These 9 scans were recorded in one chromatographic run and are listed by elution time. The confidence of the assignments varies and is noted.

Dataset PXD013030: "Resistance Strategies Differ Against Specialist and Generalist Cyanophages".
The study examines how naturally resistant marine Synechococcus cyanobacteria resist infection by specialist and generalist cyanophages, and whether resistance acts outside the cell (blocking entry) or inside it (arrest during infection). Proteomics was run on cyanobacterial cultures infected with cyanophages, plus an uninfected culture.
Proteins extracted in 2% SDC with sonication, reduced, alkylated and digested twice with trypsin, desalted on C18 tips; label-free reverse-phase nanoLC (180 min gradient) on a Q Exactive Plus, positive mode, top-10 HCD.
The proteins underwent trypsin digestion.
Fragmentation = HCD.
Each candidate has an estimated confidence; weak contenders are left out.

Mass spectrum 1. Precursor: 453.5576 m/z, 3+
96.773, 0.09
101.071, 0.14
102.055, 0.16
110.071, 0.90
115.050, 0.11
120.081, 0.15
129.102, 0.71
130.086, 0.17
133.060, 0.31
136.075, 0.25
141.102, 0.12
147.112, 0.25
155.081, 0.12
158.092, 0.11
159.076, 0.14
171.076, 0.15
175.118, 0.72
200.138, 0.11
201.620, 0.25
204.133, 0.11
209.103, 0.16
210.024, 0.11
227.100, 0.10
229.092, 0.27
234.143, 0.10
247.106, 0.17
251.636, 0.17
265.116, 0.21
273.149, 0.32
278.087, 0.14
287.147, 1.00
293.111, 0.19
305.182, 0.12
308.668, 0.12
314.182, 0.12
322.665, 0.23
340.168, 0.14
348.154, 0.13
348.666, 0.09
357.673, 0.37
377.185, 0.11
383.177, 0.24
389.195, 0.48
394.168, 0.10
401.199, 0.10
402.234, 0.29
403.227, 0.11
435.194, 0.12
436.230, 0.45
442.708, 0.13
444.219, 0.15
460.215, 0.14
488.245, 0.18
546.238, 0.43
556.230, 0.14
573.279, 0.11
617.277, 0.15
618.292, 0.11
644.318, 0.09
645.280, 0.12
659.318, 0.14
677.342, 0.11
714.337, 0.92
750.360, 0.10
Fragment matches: y1 (175.118), y4 (488.245), y6 (714.337), y6 2+ (357.673), b2 (209.103), b4 (436.230), b5 2+ (287.147), b6 (644.318), b6 2+ (322.665), y1-NH3 (158.092), y6-H2O 2+ (348.666), int(HAPE) (435.194), Imm-Q (101.071), Imm-E (102.055), Imm-H (110.071)
Top candidate: HAVQHAPETPDR via the M+1 peak, 99%
Matched intensity: 39%
Order not shown by the fragments: H1-A2, V3-Q4, P7-E8, T9-D11

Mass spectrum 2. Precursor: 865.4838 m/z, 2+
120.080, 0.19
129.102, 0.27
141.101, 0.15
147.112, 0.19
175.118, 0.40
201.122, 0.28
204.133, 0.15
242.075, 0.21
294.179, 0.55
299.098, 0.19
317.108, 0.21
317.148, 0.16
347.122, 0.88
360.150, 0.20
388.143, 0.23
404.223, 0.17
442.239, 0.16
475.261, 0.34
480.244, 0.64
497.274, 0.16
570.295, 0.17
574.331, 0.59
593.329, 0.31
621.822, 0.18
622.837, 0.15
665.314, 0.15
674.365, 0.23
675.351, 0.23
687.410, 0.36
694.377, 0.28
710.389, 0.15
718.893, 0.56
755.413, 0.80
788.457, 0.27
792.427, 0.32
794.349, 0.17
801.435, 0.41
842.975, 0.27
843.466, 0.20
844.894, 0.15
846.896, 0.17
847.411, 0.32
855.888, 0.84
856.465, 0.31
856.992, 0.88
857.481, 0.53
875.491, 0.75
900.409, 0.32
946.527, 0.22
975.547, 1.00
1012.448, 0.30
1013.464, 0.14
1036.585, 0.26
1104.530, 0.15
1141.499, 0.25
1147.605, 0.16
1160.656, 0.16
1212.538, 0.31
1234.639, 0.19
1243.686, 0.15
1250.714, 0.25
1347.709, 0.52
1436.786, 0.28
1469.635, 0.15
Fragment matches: y1 (147.112), y2 (294.179), y4 (480.244), y5 (593.329), y6 (694.377), y9 (975.547), y10 (1160.656), y15 2+ (801.435), b5 (442.239), b6 (570.295), b7 (755.413), b10 (1036.585), b12 (1250.714), b14 (1436.786), b14 2+ (718.893), b15 2+ (792.427), y1-H2O (129.102), Imm-F (120.080)
Top candidate: KGQAGQK[+57.0215]PALTIGEFK, 90%
Matched intensity: 34%
Order not shown by the fragments: G2-G5, P8-L10, G13-E14

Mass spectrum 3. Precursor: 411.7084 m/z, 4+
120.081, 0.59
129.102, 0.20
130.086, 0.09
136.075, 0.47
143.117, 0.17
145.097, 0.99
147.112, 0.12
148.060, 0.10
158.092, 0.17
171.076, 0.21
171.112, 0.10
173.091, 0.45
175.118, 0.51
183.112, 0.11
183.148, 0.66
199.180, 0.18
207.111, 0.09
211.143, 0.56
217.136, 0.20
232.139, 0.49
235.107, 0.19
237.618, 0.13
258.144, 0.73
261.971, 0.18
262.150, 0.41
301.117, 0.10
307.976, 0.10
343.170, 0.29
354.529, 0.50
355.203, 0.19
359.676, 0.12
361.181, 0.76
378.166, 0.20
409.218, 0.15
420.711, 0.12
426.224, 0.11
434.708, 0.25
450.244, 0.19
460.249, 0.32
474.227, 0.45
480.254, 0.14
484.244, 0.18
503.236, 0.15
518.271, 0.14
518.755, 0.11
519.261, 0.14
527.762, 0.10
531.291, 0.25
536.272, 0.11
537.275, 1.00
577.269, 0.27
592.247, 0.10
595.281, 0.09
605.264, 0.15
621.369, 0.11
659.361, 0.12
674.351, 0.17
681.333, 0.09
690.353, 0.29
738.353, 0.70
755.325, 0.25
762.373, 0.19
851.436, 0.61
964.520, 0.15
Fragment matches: y1 (175.118), y2 (232.139), y3 (361.181), y4 (460.249), b6 (755.325), b6 2+ (378.166), b7 2+ (434.708), b8 2+ (484.244), b9 2+ (527.762), y1-NH3 (158.092), y3-H2O (343.170), b9-H2O 2+ (518.755), Imm-Y (136.075), b9-H2O 2+ isotope (519.261)
Top candidate: YSHVMHIVSQVEGR via the M+2 peak, 95%
Matched intensity: 24%
Order not shown by the fragments: Y1-H6

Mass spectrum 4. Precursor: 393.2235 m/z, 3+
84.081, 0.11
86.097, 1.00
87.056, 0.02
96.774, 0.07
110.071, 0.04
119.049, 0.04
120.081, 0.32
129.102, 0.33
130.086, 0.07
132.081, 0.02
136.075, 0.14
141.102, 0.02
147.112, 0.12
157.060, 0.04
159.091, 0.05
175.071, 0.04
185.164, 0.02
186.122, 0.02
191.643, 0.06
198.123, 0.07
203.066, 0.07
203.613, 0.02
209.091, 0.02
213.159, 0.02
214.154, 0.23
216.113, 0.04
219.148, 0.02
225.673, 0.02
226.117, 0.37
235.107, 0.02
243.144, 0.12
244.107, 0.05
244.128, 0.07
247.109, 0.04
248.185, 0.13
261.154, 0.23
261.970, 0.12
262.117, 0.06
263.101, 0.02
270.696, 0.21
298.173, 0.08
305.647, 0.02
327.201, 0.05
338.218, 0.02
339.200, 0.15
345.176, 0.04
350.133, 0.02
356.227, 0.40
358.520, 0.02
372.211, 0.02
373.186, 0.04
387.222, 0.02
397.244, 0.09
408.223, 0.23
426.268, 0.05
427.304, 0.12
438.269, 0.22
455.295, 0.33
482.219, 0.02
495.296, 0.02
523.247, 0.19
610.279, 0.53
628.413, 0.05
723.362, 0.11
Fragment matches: y1 (147.112), y2 (261.154), y3 (408.223), y4 (523.247), y5 (610.279), y5 2+ (305.647), y6 (723.362), b2 (243.144), b3 (356.227), b4 (455.295), y1-H2O (129.102), y1-NH3 (130.086), y2-NH3 (244.128), b2-NH3 (226.117), b3-H2O (338.218), b3-NH3 (339.200), b4-NH3 (438.269), b4-H2O 2+ (219.148), a1 (87.056), a4 (427.304), parent-H2O 3+ (387.222), int(SD-CO) (175.071), int(LV-CO) (185.164), int(SD) (203.066), int(LV) (213.159), int(DF-CO) (235.107), int(FN) (262.117), int(DF) (263.101), int(SDF) (350.133), Imm-K-NH3 (84.081), Imm-L/I (86.097), Imm-F (120.081)
Top candidate: [+57.0215]-GKLVLSDFNK, 45% / GK[+57.0215]LVLSDFNK, 25%

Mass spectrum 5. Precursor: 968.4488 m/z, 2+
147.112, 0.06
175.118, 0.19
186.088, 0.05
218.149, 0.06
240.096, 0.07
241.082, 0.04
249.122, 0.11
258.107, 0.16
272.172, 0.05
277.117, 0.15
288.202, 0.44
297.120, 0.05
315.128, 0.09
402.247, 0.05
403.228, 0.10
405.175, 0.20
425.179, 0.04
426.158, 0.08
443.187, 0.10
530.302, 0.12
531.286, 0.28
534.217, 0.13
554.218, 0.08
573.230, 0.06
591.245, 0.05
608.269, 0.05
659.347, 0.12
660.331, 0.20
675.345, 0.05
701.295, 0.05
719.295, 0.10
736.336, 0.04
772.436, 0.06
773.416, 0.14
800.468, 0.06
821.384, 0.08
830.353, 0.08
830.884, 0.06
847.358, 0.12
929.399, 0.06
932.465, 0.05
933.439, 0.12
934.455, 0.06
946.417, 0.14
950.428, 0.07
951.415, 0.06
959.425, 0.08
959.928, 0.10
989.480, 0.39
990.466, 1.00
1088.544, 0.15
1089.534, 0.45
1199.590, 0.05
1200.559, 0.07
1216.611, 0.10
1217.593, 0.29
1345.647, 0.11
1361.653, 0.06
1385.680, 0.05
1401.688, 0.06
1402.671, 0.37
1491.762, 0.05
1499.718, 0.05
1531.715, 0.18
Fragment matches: y1 (175.118), y2 (288.202), y3 (403.228), y5 (531.286), y6 (660.331), y7 (773.416), y8 (933.439), y9 (990.466), y10 (1089.534), y11 (1217.593), y12 (1345.647), y13 (1402.671), y14 (1531.715), b2 (277.117), b3 (405.175), b4 (534.217), b5 (591.245), b6 (719.295), b7 (847.358), b8 (946.417), y11-H2O (1199.590), y11-NH3 (1200.559), y15-H2O 2+ (821.384), b5-H2O (573.230), b6-H2O (701.295), b8-NH3 (929.399), a2 (249.122), parent-H2O 2+ (959.425), parent-NH3 2+ (959.928), int(GQ) (186.088), int(EQ-H2O) (240.096), int(EQ) (258.107), int(QEG-H2O) (297.120), int(QEG) (315.128), int(QEGQ) (443.187)
Top candidate: FEQEGQQVGC[+57.0215]IEGAN[+0.9840]LR, 99%
Matched intensity: 72%
Order not shown by the fragments: F1-E2, G13-A14

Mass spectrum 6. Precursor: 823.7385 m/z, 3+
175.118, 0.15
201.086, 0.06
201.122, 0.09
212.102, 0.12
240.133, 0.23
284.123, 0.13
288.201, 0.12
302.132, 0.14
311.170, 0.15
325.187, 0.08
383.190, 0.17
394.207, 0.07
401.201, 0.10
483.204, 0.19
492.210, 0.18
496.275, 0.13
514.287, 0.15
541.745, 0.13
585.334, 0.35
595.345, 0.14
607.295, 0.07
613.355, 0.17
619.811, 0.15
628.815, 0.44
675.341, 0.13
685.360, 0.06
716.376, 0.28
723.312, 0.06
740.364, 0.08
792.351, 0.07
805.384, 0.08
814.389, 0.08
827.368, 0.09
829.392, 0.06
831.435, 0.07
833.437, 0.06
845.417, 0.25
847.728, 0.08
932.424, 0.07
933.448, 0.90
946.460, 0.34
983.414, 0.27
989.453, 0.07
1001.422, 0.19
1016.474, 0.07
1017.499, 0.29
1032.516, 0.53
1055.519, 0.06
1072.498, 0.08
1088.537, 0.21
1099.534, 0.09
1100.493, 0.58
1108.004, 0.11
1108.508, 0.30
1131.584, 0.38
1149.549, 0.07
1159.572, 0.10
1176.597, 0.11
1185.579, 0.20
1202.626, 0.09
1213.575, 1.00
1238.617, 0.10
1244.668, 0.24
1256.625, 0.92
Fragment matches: y1 (175.118), y2 (288.201), y5 (585.334), y6 (716.376), y7 (845.417), y8 (946.460), y9 (1017.499), y10 (1088.537), y11 (1159.572), y12 (1256.625), y12 2+ (628.815), y13 2+ (685.360), b7 (827.368), b9 (1001.422), b10 (1100.493), b11 (1213.575), b11 2+ (607.295), y12-H2O (1238.617), y12-H2O 2+ (619.811), b9-H2O (983.414), b9-H2O 2+ (492.210), b10-H2O 2+ (541.745), a10 (1072.498), a11 (1185.579), int(AE) (201.086), int(PAA) (240.133), int(ATE-H2O) (284.123), int(ATE) (302.132), int(PAAA) (311.170)
Top candidate: [+57.0215]-GERPQSDSSVIPAAATEMPAELR, 25% / GE[+57.0215]RPQSDSSVIPAAATEMPAELR, 15% / GERPQSD[+57.0215]SSVIPAAATEMPAELR, 15%

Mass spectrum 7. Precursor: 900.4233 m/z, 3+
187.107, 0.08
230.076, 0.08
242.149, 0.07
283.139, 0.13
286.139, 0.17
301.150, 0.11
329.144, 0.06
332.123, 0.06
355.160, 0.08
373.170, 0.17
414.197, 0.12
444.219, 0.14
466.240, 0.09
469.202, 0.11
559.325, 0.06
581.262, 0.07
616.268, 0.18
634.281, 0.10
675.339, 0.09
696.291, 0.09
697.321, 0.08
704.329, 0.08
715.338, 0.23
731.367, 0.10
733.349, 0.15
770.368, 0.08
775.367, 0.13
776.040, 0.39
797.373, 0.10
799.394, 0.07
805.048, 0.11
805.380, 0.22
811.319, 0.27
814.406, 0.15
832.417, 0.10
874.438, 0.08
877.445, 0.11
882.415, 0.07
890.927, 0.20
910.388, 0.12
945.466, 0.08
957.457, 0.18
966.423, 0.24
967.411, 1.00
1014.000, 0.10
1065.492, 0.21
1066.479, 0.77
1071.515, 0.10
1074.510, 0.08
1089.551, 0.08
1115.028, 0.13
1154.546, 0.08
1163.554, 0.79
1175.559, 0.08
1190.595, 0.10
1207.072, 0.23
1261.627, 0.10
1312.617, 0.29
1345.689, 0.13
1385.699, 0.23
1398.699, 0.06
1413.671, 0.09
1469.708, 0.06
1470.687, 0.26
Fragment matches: y5 (559.325), y7 (731.367), y9 2+ (466.240), y11 (1089.551), y12 (1190.595), y13 (1261.627), y14 (1398.699), y16 2+ (799.394), y18 2+ (877.445), y19 2+ (957.457), y20 2+ (1014.000), y21 2+ (1071.515), y22 2+ (1115.028), y23 2+ (1163.554), y24 2+ (1207.072), y24 3+ (805.048), b3 (286.139), b4 (373.170), y23-H2O 2+ (1154.546), b4-H2O (355.160), y24 3+ isotope (805.380)
Top candidate: ADVSPSDLC[+57.0215]GVQAHATGTSLGDLAEAR via the M+1 peak, 99%
Matched intensity: 30%
Order not shown by the fragments: A1-V3, G10-V11, Q12-A13, G17-T18, S19-L20, G21-D22, L23-R27

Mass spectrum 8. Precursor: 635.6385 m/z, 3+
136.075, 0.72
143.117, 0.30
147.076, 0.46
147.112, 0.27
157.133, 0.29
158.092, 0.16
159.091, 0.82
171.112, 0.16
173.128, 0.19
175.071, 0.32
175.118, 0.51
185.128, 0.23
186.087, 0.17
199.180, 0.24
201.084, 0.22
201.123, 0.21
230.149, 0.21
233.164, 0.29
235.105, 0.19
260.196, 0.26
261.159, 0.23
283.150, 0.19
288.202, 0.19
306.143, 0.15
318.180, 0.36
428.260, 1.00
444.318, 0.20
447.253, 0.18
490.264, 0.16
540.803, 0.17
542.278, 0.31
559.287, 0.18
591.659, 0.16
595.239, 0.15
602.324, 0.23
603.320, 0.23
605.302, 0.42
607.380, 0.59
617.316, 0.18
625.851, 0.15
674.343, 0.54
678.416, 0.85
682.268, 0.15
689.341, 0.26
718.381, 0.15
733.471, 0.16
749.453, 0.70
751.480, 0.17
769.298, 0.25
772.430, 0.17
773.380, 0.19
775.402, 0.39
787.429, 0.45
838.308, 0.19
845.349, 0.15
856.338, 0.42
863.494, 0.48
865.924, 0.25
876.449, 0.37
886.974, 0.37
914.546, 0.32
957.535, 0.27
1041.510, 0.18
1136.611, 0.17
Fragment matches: y1 (147.112), y2 (260.196), y4 (444.318), y5 (607.380), y6 (678.416), y7 (749.453), y8 (863.494), y10 (1136.611), y16 2+ (865.924), b2 (175.071), b9 (856.338), a2 (147.076), int(AAY) (306.143), Imm-Y (136.075), Imm-W (159.091)
Top candidate: SSGN[+0.9840]AHDVSWNAAYALIK, 90%
Matched intensity: 35%
Order not shown by the fragments: G3-V8, A15-L16

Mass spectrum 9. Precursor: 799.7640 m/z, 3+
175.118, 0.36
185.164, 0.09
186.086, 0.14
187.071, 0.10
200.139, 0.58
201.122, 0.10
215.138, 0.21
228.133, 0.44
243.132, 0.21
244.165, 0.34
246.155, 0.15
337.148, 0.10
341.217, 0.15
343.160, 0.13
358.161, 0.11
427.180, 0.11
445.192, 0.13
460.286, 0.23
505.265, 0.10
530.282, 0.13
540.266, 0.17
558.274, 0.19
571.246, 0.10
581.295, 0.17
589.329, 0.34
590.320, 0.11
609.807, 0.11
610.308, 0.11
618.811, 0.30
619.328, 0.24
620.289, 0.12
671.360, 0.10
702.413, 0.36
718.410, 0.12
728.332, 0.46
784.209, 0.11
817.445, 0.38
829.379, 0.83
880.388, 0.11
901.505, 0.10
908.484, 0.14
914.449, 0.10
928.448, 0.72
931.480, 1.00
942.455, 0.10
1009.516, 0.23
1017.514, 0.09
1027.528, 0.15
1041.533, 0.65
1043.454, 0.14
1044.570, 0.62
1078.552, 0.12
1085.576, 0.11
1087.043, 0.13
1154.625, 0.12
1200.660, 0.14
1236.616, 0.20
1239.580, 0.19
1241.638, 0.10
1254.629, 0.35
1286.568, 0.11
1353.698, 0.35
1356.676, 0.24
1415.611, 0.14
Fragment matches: y1 (175.118), y2 (246.155), y4 (460.286), y5 (589.329), y6 (702.413), y7 (817.445), y8 (931.480), y9 (1044.570), y11 (1200.660), y20 2+ (1085.576), b2 (228.133), b3 (341.217), b8 (908.484), b9 2+ (505.265), b12 (1254.629), b13 (1353.698), y8-NH3 (914.449), y9-NH3 (1027.528), b10-H2O (1078.552), b12-H2O (1236.616), b12-H2O 2+ (618.811), a2 (200.139), int(LT) (215.138), int(LE) (243.132), int(IND) (343.160), int(DLE) (358.161)
Top candidate: [+57.0215]-AVILTHSETSTGVINDLETIAR, 30%